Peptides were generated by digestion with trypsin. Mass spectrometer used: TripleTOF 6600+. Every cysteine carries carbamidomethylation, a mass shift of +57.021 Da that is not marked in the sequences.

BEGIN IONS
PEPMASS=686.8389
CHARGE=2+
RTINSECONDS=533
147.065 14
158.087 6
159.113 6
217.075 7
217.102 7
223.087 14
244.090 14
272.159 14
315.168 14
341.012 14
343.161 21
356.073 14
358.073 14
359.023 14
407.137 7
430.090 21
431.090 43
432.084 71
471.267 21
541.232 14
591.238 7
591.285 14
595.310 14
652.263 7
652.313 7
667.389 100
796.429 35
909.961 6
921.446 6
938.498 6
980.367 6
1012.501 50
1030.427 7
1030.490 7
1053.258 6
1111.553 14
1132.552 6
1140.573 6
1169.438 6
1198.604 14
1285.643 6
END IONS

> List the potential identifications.
- SSSVSEEPVAGAPR: very strong

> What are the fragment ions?
b3-H2O (244.090), b4-H2O (343.161), y5 (471.267), y12-NH3++ (591.285), y7 (667.389), y8 (796.429), y10 (1012.501), y11 (1111.553), y12 (1198.604), y13 (1285.643)

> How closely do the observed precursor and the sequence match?
Against the calculated m/z of 686.8388, the error is +0.2 ppm.

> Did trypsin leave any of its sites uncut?
None were missed.